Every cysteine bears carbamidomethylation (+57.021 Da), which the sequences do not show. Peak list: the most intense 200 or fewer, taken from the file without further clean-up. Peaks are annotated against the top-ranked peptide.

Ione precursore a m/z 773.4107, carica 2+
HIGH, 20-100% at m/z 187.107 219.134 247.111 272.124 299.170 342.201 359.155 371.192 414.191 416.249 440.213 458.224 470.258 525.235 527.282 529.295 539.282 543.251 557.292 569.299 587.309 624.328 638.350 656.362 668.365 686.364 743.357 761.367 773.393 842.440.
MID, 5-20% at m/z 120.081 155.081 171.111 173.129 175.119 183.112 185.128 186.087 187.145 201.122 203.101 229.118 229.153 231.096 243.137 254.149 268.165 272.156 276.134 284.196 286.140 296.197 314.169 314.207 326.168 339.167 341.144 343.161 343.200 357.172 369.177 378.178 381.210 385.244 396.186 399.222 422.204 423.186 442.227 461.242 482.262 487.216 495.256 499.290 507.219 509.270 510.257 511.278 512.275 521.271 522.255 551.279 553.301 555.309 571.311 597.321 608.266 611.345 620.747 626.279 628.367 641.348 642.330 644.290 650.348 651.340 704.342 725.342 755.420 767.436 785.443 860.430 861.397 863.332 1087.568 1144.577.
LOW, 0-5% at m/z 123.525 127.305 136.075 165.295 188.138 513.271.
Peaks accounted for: 173.129 [a2], 183.112 [b2-18], 201.122 [b2], 219.134 [y2], 254.149 [VGP internal], 296.197 [b3-18], 314.169 [DVV internal], 314.207 [b3], 371.192 [DVVG internal], 385.244 [b4], 569.299 [b6-18], 587.309 [b6], 668.365 [b7-18], 686.364 [b7], 704.342 [y7], 743.357 [y8-18], 761.367 [y8], 767.436 [b8-18], 785.443 [b8], 842.440 [y9-18], 860.430 [y9]
Suggested sequence: VTLASDVVGPSATETV
Confidence: 0.90
Modifications: none
Chemical formula: C66H112N16O26
Monoisotopic mass: 1544.7934 Da
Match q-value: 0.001
From protein: Phosphoglycerate kinase (pgk, A0A0V8RR38)
Position in protein: 87-102
Specificity: one end was not made by the enzyme
Order not fixed by the main ion series: V1-T2, S5-D6, P10-E14, T15-V16

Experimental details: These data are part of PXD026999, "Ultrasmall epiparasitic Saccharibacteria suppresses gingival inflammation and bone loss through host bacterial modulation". The origin of the sample is Schaalia odontolytica. Cells grown 24 h in BHI; SDS boiling, freeze-thaw and washes to purify cell walls; mutanolysin release of cell wall proteins; FASP trypsin digestion; C18 cleanup; nanoLC-MS/MS on Orbitrap Fusion. Digestion was done with trypsin. The spectra were recorded on Orbitrap Fusion.